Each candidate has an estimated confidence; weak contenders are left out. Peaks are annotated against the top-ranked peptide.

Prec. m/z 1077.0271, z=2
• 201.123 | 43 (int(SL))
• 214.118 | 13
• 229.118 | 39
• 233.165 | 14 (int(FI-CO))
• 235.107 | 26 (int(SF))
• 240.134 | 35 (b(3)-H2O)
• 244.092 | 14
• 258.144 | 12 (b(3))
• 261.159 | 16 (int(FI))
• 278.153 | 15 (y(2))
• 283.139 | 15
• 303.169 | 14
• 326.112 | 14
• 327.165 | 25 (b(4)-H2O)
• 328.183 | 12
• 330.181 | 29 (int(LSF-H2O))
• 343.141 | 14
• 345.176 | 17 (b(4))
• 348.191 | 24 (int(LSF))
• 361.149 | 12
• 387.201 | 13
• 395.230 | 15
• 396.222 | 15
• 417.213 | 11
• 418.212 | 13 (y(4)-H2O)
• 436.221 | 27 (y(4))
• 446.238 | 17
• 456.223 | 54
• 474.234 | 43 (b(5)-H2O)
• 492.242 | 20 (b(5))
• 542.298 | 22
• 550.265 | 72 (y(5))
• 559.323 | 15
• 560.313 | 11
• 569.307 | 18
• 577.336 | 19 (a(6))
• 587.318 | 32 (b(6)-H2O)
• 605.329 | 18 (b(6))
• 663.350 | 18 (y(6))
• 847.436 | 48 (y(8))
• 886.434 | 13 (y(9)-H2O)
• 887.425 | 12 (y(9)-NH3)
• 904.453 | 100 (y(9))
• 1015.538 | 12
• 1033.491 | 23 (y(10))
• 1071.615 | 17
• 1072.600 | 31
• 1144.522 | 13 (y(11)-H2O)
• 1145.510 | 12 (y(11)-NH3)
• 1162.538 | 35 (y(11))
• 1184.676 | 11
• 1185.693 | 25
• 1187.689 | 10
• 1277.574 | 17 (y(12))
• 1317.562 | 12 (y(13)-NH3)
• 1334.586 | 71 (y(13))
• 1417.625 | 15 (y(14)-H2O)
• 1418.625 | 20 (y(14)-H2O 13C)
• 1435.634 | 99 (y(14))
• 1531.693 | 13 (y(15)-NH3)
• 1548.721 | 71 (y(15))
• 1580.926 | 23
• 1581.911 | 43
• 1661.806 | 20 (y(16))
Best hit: GSLSFIITGDEEGPSINGTMK
How sure: medium
Also possible: GSLSFLITGDEEGPSINGTMK, very low
Leucine and isoleucine cannot be told apart here.
Measured neutral mass: 2152.040 Da

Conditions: Sample organism: Hyphomicrobium sp. MC8b. The sample: strain: MC8b; material: cells; medium: mineral minimal medium; time: exponential phase; genome: PRJEB40967. Protein digestion was performed with trypsin. These spectra were measured on Q Exactive HF.